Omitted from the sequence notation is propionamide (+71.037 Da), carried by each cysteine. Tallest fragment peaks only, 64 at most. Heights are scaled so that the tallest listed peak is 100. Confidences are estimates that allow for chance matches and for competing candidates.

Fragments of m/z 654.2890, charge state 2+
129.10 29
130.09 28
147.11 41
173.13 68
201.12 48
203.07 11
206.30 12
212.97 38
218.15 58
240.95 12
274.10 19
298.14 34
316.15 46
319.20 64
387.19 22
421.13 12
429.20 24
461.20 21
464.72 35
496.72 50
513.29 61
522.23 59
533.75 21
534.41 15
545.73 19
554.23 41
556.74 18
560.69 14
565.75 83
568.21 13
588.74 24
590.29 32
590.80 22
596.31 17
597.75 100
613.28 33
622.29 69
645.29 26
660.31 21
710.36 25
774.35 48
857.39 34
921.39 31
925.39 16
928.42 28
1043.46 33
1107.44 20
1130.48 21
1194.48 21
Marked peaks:
147.11  y1
218.15  y2
319.20  y3
660.31  y6
774.35  y7
921.39  y8
461.20  y8(2+)
496.72  y9(2+)
1107.44  y10
554.23  y10(2+)
1194.48  y11
597.75  y11(2+)
201.12  b2
316.15  b3
387.19  b4
545.73  b10(2+)
129.10  y1-H2O
130.09  y1-NH3
596.31  y6-CH4SO
710.36  y7-CH4SO
857.39  y8-CH4SO
429.20  y8-CH4SO(2+)
928.42  y9-CH4SO
464.72  y9-CH4SO(2+)
1043.46  y10-CH4SO
522.23  y10-CH4SO(2+)
565.75  y11-CH4SO(2+)
588.74  y11-H2O(2+)
298.14  b3-H2O
925.39  b9-CH4SO
173.13  a2
622.29  parent-CH4SO(2+)
645.29  parent-H2O(2+)
203.07  SD internal
274.10  SDA internal
Match: ISDAM[+15.9949]NM[+15.9949]GHTAK, 0.99
Formula: C51H86N16O20S2 | Mass error: -0.9 ppm | Matched intensity: 80% | Bonds covered: 9 of 11 | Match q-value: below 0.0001 | Protein: Ubiquinone biosynthesis protein COQ9, mitochondrial (COQ9, Q2NL34) | Location: 278-289 | Residues the ladder does not order: M7-H9

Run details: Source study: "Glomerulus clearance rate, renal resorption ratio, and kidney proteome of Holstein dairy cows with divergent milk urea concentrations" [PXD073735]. Taxonomy: Bos taurus. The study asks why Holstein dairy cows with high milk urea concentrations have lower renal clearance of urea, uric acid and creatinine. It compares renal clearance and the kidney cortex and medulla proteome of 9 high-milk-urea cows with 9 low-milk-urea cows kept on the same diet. Experimental condition: strain: German Holstein; material: kidney cortex and medulla; medium: total mixed ration, 15% crude protein. The digestion used trypsin. Acquisition instrument: Q Exactive HF.